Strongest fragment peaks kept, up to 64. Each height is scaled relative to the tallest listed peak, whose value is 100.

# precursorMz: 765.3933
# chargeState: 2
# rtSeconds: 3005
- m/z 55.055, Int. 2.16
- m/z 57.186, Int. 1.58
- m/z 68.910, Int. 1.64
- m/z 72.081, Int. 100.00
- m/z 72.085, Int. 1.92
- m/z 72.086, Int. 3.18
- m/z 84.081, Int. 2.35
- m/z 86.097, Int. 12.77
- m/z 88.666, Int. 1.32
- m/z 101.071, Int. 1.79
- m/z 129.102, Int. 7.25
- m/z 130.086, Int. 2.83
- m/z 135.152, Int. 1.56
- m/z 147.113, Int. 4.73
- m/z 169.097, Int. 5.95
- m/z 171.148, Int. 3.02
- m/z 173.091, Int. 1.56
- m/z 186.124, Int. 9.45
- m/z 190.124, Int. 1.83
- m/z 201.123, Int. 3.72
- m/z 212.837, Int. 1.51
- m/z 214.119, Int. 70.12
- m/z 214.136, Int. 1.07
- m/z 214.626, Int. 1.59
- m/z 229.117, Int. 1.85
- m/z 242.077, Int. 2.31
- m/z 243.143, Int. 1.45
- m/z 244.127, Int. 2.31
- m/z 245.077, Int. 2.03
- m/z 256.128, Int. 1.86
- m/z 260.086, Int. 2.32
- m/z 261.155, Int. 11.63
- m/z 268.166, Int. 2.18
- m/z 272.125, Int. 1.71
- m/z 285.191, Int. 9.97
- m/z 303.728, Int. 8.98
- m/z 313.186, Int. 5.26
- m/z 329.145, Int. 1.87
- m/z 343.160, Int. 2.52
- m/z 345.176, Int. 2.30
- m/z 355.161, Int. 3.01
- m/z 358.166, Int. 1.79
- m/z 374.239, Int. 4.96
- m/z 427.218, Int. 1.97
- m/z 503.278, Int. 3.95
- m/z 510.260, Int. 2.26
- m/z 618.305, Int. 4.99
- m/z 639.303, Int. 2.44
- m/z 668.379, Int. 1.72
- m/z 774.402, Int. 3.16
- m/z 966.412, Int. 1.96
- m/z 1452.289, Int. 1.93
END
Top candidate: GGVVDGSIAGVDEINK
Reliability: 99%
Could also be: n/a
Calculated monoisotopic mass: 1528.7733 Da; Explained intensity: 80%; Backbone bonds with an ion: 8 of 15; Protein match: Large ribosomal subunit protein uL10 (rplJ, A0A3F3HHF4); Organism: Fructobacillus tropaeoli; Measured neutral mass: 1528.772 Da; Residues whose order the peaks leave open: G1-V3, D5-A9, G10-V11
Matched peaks: 72.081 immonium V; 84.081 immonium K-NH3; 86.097 immonium L/I; 129.102 y(1)-H2O; 130.086 y(1)-NH3; 147.113 y(1); 186.124 a(3); 201.123 int. SI; 214.119 b(3); 242.077 int. DGS-H2O; 243.143 y(2)-H2O; 244.127 y(2)-NH3; 245.077 int. DE; 260.086 int. DGS; 261.155 y(2); 272.125 int. VDG; 285.191 a(4); 313.186 b(4); 343.160 int. AGVD; 374.239 y(3); 503.278 y(4); 618.305 y(5); 774.402 y(7)

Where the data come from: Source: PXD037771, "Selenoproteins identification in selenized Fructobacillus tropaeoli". Source species: Fructobacillus tropaeoli. The sample: strain: CRL 2034; material: cell-free extract; medium: MRSf; time: 24 h growth; extract: size-exclusion chromatography selenium peak fraction, trypsin digest. The sample was digested using trypsin. Mass spectrometer Q Exactive HF, fragmentation HCD.